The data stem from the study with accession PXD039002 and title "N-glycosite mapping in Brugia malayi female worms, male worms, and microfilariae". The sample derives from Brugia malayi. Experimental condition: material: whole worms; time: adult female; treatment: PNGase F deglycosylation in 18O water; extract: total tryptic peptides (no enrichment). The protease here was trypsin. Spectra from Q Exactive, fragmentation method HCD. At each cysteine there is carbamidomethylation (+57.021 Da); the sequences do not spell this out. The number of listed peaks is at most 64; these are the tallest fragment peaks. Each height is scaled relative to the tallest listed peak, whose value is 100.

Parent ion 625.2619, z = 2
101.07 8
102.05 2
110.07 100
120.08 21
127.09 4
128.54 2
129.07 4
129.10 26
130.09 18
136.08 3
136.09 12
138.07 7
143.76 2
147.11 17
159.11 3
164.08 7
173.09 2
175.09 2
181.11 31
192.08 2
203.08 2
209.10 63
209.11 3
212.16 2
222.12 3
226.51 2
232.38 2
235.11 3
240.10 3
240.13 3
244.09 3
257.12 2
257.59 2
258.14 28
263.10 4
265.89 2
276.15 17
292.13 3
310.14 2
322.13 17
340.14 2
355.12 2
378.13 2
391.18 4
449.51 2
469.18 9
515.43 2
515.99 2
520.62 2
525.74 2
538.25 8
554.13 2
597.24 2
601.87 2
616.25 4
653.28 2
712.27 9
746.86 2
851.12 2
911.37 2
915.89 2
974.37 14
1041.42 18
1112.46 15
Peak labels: 147.11 = y(1) +K, 276.15 = y(2) +E, 391.18 = y(3) +D, 538.25 = y(4) +F, 653.28 = y(5) +D, 1041.42 = y(8) +MEQ, 1112.46 = y(9) +A, 209.10 = b(2) +HA, 340.14 = b(3) +M, 469.18 = b(4) +E, 597.24 = b(5) +Q, 712.27 = b(6) +D, 974.37 = b(8) +FD, 129.10 = y(1)-H2O, 130.09 = y(1)-NH3, 258.14 = y(2)-H2O, 322.13 = b(3)-H2O, 181.11 = a(2), 616.25 = parent-H2O 2+, 175.09 = AM-CO internal, 203.08 = AM internal, 235.11 = DF-CO internal, 244.09 = QD internal, 263.10 = DF internal, 378.13 = DFD internal, 101.07 = immonium Q, 102.05 = immonium E, 110.07 = immonium H, 120.08 = immonium F
First choice: HAMEQDFDEK
Match confidence: 0.99
Modified residues: none | Precursor error: +0.9 ppm | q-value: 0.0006 | Source protein: BMA-PAT-10, isoform c (Bma-pat-10, A0A1I9G673) | Neutral mass: 1248.509 Da